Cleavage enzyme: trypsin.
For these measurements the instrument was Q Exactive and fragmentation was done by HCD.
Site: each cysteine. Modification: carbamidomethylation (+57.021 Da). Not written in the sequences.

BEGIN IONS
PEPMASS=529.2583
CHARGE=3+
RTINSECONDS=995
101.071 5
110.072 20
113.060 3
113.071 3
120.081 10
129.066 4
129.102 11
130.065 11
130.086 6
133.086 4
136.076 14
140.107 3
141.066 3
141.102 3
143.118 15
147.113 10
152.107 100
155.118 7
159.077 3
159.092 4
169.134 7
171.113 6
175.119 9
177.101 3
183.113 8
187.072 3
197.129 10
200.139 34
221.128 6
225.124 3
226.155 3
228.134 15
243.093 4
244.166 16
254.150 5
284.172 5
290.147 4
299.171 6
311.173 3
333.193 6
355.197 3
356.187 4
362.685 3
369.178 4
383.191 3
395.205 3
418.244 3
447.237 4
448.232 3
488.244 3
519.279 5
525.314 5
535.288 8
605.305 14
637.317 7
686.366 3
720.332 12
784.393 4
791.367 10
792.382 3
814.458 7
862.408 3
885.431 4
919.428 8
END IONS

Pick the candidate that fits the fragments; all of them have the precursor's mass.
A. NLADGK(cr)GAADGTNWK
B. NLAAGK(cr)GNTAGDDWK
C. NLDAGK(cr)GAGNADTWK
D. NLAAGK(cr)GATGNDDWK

Candidate A: NLADGK(cr)GAADGTNWK.

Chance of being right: 0.99
Interpreted peaks: y1-H2O at 129.102, y1-NH3 at 130.086, y1 at 147.113, immonium W at 159.092, a2 at 200.139, b2 at 228.134, b3 at 299.171, internal GK(cr)G at 311.173, y2 at 333.193, b7++ at 362.685, internal DGK(cr) at 369.178, y3 at 447.237, y5 at 605.305, y6 at 720.332, y7 at 791.367, y8 at 862.408, y9 at 919.428